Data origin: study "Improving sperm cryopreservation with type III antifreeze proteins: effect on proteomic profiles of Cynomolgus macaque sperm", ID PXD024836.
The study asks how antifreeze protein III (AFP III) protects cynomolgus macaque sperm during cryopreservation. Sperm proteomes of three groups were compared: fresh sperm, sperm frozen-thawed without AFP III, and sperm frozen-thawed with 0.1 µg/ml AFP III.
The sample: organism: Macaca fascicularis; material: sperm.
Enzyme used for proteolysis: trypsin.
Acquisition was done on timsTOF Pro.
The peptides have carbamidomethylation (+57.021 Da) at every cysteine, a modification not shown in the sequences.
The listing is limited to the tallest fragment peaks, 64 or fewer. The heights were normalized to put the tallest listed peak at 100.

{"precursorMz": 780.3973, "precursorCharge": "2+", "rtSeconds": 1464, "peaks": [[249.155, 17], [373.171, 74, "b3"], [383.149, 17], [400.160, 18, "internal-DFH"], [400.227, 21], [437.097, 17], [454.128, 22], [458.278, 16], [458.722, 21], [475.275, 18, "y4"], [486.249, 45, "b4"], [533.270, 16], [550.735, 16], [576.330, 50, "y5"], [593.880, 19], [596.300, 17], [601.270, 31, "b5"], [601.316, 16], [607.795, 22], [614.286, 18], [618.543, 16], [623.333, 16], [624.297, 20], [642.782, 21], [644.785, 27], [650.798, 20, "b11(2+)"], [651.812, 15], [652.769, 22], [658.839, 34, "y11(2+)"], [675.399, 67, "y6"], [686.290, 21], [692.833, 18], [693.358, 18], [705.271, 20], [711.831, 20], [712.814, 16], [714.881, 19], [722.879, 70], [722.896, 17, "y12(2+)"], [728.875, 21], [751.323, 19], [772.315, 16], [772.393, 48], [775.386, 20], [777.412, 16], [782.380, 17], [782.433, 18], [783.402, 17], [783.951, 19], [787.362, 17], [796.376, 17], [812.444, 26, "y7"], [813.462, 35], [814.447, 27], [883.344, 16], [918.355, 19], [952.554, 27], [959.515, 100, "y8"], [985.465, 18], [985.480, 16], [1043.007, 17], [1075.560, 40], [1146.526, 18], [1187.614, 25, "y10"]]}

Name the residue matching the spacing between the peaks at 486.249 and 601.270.
The step is 115.021; aspartate (D) has residue mass 115.027 and matches it.

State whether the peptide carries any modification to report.
No, none to report.

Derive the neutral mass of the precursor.
A neutral mass of 1558.780 Da follows from (m/z − 1.00728) × 2.

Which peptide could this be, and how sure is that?
DKEIDFHVTQSLK
Reliability: very strong

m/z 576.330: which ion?
Peak at m/z 576.330, assigned y5: the last 5 residues (TQSLK), charge 1+.

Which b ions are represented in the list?
b3, b4, b5 and b11.

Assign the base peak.
m/z: 959.515 | Ion: y8 | Description: the last 8 residues (FHVTQSLK), charge 1+

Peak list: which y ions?
y4, y5, y6, y7, y8, y10, y11 and y12.